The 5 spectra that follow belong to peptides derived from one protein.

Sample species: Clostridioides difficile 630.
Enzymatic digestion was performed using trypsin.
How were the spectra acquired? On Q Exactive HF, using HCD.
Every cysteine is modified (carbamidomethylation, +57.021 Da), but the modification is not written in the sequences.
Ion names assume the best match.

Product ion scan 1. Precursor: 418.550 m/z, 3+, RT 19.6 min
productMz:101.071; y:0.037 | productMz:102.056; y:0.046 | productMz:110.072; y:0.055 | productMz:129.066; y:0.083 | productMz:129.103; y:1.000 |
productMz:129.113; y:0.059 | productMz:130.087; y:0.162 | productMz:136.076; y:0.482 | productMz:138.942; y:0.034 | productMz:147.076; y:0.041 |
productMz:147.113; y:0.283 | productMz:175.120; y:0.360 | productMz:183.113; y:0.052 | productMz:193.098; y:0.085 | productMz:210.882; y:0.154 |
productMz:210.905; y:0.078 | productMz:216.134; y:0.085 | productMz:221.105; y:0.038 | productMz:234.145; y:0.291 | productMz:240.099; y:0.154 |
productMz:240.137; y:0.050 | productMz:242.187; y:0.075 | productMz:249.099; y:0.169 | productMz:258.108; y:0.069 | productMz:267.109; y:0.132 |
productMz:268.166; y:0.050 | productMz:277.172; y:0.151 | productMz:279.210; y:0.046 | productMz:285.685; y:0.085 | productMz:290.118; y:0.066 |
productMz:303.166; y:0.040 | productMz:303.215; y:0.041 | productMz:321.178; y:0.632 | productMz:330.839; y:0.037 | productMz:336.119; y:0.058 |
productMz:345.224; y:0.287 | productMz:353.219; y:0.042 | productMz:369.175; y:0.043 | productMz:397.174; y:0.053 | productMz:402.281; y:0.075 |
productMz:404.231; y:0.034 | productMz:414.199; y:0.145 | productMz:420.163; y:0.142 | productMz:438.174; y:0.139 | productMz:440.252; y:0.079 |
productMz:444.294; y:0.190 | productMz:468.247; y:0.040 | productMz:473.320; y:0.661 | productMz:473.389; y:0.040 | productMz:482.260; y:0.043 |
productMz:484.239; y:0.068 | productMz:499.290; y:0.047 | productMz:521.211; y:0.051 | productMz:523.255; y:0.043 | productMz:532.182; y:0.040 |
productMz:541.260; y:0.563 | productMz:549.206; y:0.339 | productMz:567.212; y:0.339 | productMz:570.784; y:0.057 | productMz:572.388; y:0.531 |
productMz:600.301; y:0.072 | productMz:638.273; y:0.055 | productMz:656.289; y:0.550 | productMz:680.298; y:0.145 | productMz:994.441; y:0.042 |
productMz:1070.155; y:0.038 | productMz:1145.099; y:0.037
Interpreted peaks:
101.07,immonium Q
102.06,immonium E
129.10,y1-H2O
130.09,y1-NH3
136.08,immonium Y
147.11,y1
216.13,y2-H2O
234.15,y2
242.19,b2
303.17,y3-H2O
321.18,y3
336.12,int. DGY
353.22,b3-H2O
369.18,y7-H2O++
482.26,b4-NH3
484.24,y4
499.29,b4
523.26,y5-H2O
541.26,y5
570.78,y10++
638.27,y6-H2O
656.29,y6
994.44,y9-H2O
Rank 1: LKEQVDGYSSK
Conf.: 0.99
Probably mixed in: EHGNELVAVRK [z=3] - b2 267.11, y2 303.22, y3 402.28, b4 438.17, y4 473.32, y5 572.39, b6 680.30

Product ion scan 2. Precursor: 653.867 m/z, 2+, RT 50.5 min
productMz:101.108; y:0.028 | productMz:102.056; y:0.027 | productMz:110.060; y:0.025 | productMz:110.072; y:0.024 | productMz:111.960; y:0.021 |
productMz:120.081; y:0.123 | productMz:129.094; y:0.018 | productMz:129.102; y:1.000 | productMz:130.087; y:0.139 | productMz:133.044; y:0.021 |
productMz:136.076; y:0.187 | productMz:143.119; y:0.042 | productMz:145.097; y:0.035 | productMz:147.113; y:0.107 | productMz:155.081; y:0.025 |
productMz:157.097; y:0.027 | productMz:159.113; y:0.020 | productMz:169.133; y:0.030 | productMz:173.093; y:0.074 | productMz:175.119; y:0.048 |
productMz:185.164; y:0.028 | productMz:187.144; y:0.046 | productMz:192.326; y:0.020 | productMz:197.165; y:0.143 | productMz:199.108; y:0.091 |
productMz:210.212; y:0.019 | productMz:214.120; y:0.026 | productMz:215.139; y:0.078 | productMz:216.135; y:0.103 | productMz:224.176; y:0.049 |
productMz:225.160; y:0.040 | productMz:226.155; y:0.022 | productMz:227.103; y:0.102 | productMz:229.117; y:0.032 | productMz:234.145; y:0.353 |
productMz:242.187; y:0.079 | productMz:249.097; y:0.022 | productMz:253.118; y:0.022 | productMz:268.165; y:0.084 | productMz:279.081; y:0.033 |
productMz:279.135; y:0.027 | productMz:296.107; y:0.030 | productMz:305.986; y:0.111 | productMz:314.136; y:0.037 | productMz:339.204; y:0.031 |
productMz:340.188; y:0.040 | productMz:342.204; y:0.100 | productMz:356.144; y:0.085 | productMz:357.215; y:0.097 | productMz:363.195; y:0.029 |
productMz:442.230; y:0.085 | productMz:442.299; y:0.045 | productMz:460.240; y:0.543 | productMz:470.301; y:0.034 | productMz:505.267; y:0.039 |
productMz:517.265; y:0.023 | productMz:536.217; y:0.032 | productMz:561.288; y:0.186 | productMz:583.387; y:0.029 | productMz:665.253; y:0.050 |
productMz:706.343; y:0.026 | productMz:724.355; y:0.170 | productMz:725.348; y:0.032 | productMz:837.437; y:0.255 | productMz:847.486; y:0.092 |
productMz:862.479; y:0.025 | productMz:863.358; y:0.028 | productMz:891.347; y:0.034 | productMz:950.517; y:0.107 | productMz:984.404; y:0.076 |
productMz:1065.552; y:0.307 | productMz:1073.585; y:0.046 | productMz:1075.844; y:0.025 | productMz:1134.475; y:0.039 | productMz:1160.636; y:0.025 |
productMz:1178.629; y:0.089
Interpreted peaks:
101.11,a1
102.06,immonium E
129.10,y1-H2O
130.09,y1-NH3
136.08,immonium Y
147.11,y1
199.11,int. TP
216.14,y2-H2O
224.18,b2-H2O
225.16,b2-NH3
227.10,int. PE
229.12,int. LD
234.15,y2
242.19,b2
314.14,int. PES
339.20,b3-H2O
340.19,b3-NH3
342.20,int. LDI
357.22,b3
442.23,y4-H2O
460.24,y4
470.30,b4
505.27,int. DILY
561.29,y5
583.39,b5
706.34,y6-H2O
724.36,y6
837.44,y7
847.49,b7
950.52,y8
1065.55,y9
1073.59,b9
1160.64,b10
1178.63,y10
Rank 1: KLDILYTPESK
Conf.: 0.99

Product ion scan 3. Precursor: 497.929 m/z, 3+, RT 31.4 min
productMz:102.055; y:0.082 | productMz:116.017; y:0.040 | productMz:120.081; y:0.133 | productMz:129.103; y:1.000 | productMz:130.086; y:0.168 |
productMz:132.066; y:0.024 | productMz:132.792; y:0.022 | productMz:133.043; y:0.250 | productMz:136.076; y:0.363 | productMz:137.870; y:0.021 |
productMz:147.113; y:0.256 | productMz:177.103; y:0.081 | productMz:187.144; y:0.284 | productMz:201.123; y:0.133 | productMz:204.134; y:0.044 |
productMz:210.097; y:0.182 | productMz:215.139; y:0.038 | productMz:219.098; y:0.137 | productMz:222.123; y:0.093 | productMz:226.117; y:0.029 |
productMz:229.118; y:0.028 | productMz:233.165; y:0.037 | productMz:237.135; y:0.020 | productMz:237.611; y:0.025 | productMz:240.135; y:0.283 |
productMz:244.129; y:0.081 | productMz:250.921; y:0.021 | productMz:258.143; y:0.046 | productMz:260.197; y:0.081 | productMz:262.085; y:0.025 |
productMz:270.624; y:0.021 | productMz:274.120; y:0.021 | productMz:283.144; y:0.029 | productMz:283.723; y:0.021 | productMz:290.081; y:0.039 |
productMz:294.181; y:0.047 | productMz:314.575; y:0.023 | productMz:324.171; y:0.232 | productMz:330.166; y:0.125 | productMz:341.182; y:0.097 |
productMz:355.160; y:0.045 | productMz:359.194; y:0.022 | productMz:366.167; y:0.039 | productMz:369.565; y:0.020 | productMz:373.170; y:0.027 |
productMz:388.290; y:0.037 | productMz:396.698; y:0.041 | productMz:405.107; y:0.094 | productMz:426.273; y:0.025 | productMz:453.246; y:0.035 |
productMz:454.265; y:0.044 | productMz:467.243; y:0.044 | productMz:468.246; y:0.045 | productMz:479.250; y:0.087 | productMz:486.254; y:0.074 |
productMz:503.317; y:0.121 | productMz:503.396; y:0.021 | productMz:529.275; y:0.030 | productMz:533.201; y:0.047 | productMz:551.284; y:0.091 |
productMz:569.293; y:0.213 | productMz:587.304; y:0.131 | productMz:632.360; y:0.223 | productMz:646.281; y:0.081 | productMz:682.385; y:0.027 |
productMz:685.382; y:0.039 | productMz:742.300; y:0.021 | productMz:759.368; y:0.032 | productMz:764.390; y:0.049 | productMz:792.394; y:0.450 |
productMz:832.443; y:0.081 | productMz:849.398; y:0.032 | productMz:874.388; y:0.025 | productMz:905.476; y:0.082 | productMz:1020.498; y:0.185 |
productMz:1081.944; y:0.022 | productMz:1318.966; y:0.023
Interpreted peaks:
102.06,a1
129.10,y1-H2O
130.09,y1-NH3
133.04,immonium C(cam)
147.11,y1
240.14,b2-H2O
258.14,b2
260.20,y2
330.17,int. TID
341.18,b3-H2O
355.16,int. EDK-H2O
359.19,b3
373.17,int. EDK
388.29,y3
396.70,y6++
405.11,int. CED
453.25,y7++
454.27,b4-H2O
486.25,int. EDKI
503.32,y4
533.20,int. CEDK
569.29,b5-H2O
587.30,b5
632.36,y5
682.39,b6-H2O
792.39,y6
905.48,y7
1020.50,y8
Rank 1: EKTIDICEDKIK
Conf.: 0.99

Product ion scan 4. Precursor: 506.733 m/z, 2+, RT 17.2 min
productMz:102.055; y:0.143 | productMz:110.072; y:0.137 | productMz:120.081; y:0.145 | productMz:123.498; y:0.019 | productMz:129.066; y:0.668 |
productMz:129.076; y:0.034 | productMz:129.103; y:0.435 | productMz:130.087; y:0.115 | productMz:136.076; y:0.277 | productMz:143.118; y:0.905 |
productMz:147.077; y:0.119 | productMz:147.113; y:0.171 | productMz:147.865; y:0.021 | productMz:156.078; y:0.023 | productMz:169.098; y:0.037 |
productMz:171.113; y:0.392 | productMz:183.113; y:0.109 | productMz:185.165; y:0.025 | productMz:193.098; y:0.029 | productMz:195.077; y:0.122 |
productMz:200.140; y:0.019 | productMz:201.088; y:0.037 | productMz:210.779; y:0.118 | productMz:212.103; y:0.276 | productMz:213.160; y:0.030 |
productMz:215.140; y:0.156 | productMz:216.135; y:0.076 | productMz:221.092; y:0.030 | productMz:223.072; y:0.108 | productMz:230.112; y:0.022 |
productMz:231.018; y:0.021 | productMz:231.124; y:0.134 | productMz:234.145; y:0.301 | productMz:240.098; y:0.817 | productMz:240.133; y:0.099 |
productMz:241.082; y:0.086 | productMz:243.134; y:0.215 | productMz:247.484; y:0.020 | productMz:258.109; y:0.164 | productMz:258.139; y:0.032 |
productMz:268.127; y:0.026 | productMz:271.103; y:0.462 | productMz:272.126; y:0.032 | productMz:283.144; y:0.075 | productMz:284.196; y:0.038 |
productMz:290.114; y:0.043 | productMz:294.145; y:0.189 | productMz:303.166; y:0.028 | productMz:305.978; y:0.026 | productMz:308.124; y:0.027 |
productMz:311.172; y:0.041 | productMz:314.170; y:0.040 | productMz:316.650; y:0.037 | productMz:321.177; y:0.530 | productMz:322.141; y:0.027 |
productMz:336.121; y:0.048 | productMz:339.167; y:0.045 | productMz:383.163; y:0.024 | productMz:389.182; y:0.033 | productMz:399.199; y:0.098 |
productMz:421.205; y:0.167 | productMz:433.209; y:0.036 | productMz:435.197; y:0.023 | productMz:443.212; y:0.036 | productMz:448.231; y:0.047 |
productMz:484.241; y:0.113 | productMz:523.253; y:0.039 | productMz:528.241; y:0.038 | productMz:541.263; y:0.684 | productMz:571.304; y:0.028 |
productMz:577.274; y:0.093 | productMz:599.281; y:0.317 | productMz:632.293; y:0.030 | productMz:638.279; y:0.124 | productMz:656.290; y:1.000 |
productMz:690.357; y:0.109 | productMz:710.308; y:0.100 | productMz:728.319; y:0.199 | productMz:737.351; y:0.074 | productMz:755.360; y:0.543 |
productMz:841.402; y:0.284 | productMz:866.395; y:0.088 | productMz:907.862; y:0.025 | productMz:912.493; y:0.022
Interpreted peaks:
102.06,a1
129.10,y1-H2O
130.09,y1-NH3
136.08,immonium Y
147.11,y1
193.10,int. GY-CO
216.14,y2-H2O
221.09,int. GY
230.11,a2
234.15,y2
240.10,b2-H2O
241.08,b2-NH3
258.11,b2
272.13,int. VDG
290.11,int. GYS-H2O
303.17,y3-H2O
308.12,int. GYS
321.18,y3
336.12,int. DGY
339.17,b3-H2O
433.21,y8-H2O++
484.24,y4
523.25,y5-H2O
541.26,y5
638.28,y6-H2O
656.29,y6
737.35,y7-H2O
755.36,y7
866.40,y8-NH3
Rank 1: EQVDGYSSK
Conf.: 0.99

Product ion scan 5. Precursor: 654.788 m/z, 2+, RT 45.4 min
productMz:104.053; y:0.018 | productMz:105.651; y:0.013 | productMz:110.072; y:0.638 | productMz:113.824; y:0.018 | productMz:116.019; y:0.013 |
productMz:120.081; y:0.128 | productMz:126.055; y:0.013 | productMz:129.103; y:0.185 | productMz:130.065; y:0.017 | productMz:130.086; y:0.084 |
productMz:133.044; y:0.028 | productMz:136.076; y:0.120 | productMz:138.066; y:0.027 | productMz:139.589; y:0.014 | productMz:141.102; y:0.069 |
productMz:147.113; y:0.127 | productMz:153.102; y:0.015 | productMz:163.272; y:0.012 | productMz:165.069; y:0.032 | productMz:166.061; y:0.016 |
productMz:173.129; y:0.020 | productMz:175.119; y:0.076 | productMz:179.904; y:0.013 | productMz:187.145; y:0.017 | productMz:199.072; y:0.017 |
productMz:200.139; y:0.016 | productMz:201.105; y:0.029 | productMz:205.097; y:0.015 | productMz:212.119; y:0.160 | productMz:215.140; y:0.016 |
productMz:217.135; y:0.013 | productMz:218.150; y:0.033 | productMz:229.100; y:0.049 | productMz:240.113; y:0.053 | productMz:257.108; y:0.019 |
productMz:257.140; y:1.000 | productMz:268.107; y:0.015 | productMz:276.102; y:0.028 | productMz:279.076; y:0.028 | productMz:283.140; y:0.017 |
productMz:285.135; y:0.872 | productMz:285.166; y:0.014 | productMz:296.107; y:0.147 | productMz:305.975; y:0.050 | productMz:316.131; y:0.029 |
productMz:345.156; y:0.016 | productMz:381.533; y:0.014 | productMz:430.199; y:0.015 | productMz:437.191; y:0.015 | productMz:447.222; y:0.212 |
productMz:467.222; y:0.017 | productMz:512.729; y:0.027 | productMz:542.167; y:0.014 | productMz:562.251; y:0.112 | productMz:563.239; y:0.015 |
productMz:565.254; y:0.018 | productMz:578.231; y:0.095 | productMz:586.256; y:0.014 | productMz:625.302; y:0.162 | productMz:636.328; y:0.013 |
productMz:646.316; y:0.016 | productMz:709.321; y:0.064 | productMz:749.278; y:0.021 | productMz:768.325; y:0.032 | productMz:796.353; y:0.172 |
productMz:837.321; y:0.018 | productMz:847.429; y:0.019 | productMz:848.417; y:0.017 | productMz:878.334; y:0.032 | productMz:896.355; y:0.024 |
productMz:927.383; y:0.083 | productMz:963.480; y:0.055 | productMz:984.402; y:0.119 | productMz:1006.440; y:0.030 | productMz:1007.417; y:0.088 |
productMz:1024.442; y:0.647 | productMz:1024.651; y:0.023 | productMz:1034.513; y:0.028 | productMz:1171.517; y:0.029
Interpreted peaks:
104.05,immonium M
110.07,immonium H
120.08,immonium F
129.10,y1-H2O
130.09,y1-NH3
147.11,y1
201.11,int. PM-CO
229.10,int. PM
257.14,a2
285.14,b2
316.13,int. PMS
430.20,y4-NH3
447.22,y4
512.73,y9++
562.25,y5
578.23,int. PMSFD
586.26,y10++
709.32,y6
796.35,y7
927.38,y8
1006.44,y9-H2O
1007.42,y9-NH3
1024.44,y9
1171.52,y10
Rank 1: HFPMSFDGNEK
Conf.: 0.99

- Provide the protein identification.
  Sirohydrochlorin cobaltochelatase (cbiK, Q180S2).

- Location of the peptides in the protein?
  EKTIDICEDKIK (19-30), LKEQVDGYSSK (93-103), EQVDGYSSK (95-103), KLDILYTPESK (284-294), HFPMSFDGNEK (319-329).

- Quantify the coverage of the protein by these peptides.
  They cover 45 of 492 residues (9%).